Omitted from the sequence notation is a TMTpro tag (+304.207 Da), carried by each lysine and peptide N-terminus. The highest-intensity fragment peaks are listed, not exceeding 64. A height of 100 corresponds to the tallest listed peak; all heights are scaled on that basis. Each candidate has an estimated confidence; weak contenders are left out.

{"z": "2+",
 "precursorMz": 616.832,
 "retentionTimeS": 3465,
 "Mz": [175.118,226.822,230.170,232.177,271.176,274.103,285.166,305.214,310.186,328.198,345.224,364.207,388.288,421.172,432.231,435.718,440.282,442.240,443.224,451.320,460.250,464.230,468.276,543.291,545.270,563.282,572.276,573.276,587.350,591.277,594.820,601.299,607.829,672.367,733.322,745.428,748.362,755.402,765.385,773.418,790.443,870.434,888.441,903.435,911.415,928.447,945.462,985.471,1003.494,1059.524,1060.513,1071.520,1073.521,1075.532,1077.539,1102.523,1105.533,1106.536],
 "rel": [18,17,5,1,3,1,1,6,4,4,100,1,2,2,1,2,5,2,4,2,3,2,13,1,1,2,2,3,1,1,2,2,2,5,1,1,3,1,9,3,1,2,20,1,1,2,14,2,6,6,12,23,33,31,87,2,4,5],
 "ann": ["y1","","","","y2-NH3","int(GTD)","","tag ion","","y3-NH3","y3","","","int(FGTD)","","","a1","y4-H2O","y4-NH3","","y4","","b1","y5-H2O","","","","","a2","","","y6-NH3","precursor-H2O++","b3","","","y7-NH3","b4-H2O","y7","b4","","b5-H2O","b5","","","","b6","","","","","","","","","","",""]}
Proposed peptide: YFGTDGIR
Certainty: 99%
Share of listed intensity explained: 45% | Precursor neutral mass: 1231.649 Da | Order not shown by the fragments: F2-G3

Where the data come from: Digestion enzyme: trypsin. Recorded on Orbitrap Fusion Lumos.